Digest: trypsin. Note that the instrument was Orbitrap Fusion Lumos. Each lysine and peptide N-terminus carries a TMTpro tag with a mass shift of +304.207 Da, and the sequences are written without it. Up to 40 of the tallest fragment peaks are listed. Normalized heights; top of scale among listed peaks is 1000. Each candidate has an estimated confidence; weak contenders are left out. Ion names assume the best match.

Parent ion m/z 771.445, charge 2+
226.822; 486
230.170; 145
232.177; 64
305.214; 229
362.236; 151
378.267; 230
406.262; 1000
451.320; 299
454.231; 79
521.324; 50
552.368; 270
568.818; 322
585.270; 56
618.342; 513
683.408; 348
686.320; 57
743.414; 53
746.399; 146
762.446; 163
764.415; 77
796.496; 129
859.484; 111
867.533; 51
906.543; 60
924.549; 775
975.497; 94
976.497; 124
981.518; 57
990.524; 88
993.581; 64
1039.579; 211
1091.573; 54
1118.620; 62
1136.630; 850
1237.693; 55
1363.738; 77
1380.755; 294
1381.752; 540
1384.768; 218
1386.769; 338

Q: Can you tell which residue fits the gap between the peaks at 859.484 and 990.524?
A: The distance between the peaks is 131.040, which fits the residue mass of methionine (M), 131.040.

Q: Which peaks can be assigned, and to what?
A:
305.214 tag ion
378.267 a1
406.262 b1
451.320 y1
454.231 int PN[+0.9840]GAI
552.368 y2
568.818 y8^2
585.270 int PN[+0.9840]GAIM
618.342 b3
683.408 y3
746.399 b5
762.446 precursor-18^2
796.496 y4
859.484 b6
867.533 y5
906.543 y6-18
924.549 y6
990.524 b7
1039.579 y7
1091.573 b8
1118.620 y8-18
1136.630 y8

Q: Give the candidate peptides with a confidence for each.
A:
  TPN[+0.9840]GAIMTK | near certain

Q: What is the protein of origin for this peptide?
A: Secreted protein (Bd3572, Q6MHH2), residues 277 to 285.

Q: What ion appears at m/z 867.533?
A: The peak at m/z 867.533 belongs to y5, i.e. the last 5 residues (AIMTK), charge 1+.

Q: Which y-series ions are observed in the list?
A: y1, y2, y3, y4, y5, y6, y7 and y8.

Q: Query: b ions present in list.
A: b1, b3, b5, b6, b7 and b8.